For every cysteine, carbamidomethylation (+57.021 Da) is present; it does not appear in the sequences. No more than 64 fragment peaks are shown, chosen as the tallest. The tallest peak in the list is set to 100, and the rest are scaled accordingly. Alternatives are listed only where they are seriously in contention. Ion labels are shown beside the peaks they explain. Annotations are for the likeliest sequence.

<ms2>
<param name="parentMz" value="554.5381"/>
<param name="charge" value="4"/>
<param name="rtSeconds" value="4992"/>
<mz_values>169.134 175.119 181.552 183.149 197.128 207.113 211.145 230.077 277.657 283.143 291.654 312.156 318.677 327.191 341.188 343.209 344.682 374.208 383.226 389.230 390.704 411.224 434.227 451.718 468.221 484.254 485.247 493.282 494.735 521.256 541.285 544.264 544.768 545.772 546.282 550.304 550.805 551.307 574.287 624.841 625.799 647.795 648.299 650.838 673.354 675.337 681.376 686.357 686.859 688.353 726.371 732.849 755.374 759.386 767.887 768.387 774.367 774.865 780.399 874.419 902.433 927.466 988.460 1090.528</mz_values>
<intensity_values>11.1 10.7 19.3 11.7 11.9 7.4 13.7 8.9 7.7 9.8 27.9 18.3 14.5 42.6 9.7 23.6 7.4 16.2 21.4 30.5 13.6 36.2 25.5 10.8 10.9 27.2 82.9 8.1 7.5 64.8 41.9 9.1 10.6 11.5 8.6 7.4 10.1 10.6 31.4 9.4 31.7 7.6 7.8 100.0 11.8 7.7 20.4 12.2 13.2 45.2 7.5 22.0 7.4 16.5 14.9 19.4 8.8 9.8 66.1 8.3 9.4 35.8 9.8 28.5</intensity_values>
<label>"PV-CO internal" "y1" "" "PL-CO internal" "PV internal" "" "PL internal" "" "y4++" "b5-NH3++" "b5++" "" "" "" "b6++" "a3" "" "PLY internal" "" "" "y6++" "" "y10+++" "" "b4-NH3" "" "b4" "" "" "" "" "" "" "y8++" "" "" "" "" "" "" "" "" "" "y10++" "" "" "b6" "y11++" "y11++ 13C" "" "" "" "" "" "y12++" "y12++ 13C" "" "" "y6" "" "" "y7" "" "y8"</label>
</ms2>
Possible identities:
1) NKQNPVYAPLYFPEELHR (prob. 99%)
Mods: none
Formula: C103H151N27O28
Intensity explained: 47%
Cleavages seen: 10 of 17
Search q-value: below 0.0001
Protein match: Heme oxygenase 1 (Hmox1, P14901)
Protein positions: 68-85
Precursor neutral mass: 2214.123 Da
Order not fixed by the main ion series: N1-N4, P9-L10, P13-E14, E15-H17

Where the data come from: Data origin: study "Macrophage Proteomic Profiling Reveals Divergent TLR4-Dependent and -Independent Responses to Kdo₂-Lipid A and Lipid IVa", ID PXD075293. The sample under study is from Mus musculus. Peptides were produced with trypsin as the protease. Instrument: LTQ Orbitrap Elite, HCD.